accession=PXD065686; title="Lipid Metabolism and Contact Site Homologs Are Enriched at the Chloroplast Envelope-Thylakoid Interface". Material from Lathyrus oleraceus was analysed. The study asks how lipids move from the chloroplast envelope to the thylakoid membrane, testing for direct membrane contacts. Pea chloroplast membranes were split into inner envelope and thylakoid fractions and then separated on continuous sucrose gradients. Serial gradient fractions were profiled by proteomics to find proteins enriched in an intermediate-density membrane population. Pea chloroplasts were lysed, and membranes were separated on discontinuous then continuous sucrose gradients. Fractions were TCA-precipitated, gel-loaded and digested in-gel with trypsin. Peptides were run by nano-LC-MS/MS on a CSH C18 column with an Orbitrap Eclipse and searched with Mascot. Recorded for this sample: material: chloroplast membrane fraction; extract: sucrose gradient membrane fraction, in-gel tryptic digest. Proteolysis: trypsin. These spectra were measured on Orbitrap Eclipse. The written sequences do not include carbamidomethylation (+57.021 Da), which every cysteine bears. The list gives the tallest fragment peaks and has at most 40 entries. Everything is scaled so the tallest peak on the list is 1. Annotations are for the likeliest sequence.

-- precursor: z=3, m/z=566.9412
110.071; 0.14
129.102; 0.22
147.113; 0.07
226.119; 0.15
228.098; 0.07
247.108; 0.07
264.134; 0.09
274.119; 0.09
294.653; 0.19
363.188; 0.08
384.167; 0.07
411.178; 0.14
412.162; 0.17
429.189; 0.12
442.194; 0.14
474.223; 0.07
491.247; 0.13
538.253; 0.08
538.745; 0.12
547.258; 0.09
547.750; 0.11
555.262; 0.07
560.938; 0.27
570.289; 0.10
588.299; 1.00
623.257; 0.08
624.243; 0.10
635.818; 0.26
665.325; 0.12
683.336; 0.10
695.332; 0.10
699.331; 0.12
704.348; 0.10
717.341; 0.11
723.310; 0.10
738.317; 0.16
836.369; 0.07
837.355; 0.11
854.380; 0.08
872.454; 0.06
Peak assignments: y1 147.113, y3 363.188, y5 491.247, y6 588.299, y6(2+) 294.653, y7 717.341, y12(2+) 635.818, y13(2+) 704.348, b3 429.189, b7 854.380, y1-18 129.102, y5-17 474.223, y6-18 570.289, y7-18 699.331, b2-18 274.119, b3-18 411.178, b3-17 412.162, b5-18 623.257, b5-17 624.243, b6-17 723.310, b7-18 836.369, b7-17 837.355, b9-18(2+) 547.258, b9-17(2+) 547.750, a2 264.134, precursor-18(3+) 560.938, internal PGA 226.119, internal PGATD 442.194, internal PDVNKE 683.336, immonium H 110.071
Suggested sequence: QYHPDVNKEPGATDK (firm, 99%)
Mods: none
Calculated monoisotopic mass: 1697.8009 Da
Matched intensity: 83%
Bonds covered: 8 of 14
Observed mass: 1697.802 Da
Stretches of unproven order: Q1-Y2, P4-N7, G11-A12, T13-D14